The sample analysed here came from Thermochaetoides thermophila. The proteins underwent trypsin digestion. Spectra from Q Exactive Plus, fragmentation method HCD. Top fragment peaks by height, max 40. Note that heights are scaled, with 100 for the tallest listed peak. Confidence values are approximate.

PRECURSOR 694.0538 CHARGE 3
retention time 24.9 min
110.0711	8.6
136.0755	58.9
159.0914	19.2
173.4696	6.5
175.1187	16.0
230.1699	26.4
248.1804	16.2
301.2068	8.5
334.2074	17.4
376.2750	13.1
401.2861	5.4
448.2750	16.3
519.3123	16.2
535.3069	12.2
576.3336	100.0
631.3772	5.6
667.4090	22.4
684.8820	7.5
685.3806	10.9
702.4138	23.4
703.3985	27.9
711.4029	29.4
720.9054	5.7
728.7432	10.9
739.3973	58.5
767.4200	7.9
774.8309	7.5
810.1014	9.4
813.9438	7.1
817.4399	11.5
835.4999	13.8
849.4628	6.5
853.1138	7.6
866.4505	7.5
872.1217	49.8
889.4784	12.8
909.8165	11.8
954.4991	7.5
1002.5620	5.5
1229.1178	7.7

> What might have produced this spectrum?
(tmt)-SFAPAWLNEPAPGHK(tmt)
Reliability: probable, 90%

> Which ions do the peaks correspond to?
imm. H: 110.0711
imm. W: 159.0914
cleaved tag: 230.1699
y4++: 334.2074
y1: 376.2750
b3: 535.3069
y4: 667.4090
b5-H2O: 685.3806
b5: 703.3985
y6: 835.4999
b6: 889.4784
b7: 1002.5620
Looks chimeric with: (tmt)-AFAGYLGEEDK(tmt)EAWK(tmt)EHDATELIR, charge 5, m/z 693.97; its peaks: y1 175.1187, y3 401.2861, b2 448.2750, b3 519.3123, b4 576.3336, y5 631.3772, y6 702.4138, b5 739.3973, y7 817.4399, y8 954.4991